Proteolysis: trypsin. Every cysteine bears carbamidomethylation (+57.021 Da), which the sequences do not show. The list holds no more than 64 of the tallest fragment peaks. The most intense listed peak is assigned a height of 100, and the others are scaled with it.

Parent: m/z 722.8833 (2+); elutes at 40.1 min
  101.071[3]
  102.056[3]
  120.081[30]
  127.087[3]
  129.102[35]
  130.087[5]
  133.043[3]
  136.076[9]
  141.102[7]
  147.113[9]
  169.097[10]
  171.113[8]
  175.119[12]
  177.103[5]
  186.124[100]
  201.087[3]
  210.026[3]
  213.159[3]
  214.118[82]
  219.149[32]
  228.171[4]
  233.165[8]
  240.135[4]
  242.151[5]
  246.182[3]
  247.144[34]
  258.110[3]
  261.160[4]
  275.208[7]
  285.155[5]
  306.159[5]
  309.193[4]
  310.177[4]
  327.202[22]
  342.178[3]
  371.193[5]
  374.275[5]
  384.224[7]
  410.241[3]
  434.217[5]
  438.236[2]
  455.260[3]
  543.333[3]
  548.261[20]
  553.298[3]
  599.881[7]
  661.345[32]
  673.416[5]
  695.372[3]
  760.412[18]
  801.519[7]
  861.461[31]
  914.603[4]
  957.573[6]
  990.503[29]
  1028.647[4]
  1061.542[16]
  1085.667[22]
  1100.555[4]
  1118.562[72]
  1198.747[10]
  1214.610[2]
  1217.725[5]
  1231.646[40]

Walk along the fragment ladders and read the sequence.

Taking the precursor at m/z 722.8833 with its charge of 2+, we get a neutral mass of 1443.752 Da.

y series, reading in from the C-terminus, initial value water plus a proton (19.018):
y1 175.119: +156.101 = R
y2 306.159: +131.040 = M
y3 434.217: +128.058 = Q
y4 548.261: +114.044 = N
y5 661.345: +113.084 = L/I
y6 760.412: +99.067 = V
y7 861.461: +101.049 = T
y8 990.503: +129.042 = E
y9 1061.542: +71.039 = A
y10 1118.562: +57.020 = G
y11 1231.646: +113.084 = L/I
Delta mass, final y ion to intact peptide (MH+): 213.11 = perhaps G + R, or N + V (order unknown)

b series, read from the N-terminus, beginning at a proton (1.007):
b2 214.118: +213.111 = perhaps G + R, or N + V (order unknown)
b3 327.202: +113.084 = L/I
b4 384.224: +57.022 = G
b5 455.260: +71.036 = A

From these steps alone: <gap 213.111>LGAETVLNQMR. L = Leu or Ile.

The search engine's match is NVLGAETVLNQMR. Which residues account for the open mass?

The gap of 213.111 is NV, calculated 213.111.
The peptide's calculated mass is 1443.750 Da.

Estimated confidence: 0.99
Explained peaks: 186.12 is a2; 214.12 is b2; 1118.56 is y10; 1231.65 is y11; 661.35 is y5; 861.46 is y7; 990.50 is y8; 327.20 is b3; 548.26 is y4; 760.41 is y6; 1061.54 is y9; 175.12 is y1; 171.11 is LG internal; 384.22 is b4; 434.22 is y3; 306.16 is y2; 371.19 is LGAE internal; 242.15 is LGA internal; 309.19 is b3-H2O; 310.18 is b3-NH3; 1100.56 is y10-H2O; 258.11 is GAE internal; 455.26 is b5; 102.06 is imm. E; 213.16 is VL internal; 101.07 is imm. Q; 201.09 is AE internal; 438.24 is b5-NH3; 1214.61 is y11-NH3